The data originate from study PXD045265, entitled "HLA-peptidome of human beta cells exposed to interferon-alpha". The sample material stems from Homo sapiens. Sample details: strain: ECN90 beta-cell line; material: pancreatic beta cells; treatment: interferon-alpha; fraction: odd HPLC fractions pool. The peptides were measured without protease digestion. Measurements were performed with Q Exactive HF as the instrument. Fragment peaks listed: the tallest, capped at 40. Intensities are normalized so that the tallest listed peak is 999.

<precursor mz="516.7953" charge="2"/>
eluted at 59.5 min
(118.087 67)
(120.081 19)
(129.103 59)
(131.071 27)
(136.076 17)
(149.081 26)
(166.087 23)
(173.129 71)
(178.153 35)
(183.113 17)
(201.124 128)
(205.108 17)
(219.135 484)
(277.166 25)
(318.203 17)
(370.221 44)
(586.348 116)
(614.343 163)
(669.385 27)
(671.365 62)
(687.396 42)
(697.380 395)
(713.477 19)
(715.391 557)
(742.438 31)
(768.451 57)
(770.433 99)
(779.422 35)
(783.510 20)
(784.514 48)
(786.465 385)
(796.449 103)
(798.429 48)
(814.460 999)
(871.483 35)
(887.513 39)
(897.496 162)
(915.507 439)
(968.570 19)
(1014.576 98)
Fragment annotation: 118.087 y1, 219.135 y2, 318.203 y3, 370.221 b3, 614.343 b5, 715.391 b6, 814.460 b7, 915.507 b8, 201.124 y2-H2O, 697.380 b6-H2O, 796.449 b7-H2O, 897.496 b8-H2O, 586.348 a5, 687.396 a6, 786.465 a7, 887.513 a8, 120.081 immonium F
Peptide matches: {"VRNPFTVTV": "confident, 99%"}
Formula: C47H77N13O13
Precursor error: -0.3 ppm
Bond coverage: 5 of 8
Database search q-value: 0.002
Protein: Zinc finger BED domain-containing protein 5 (ZBED5, Q49AG3)
Residues: 574-582
Precursor neutral mass: 1031.576 Da
Order not shown by the fragments: V1-N3, P4-F5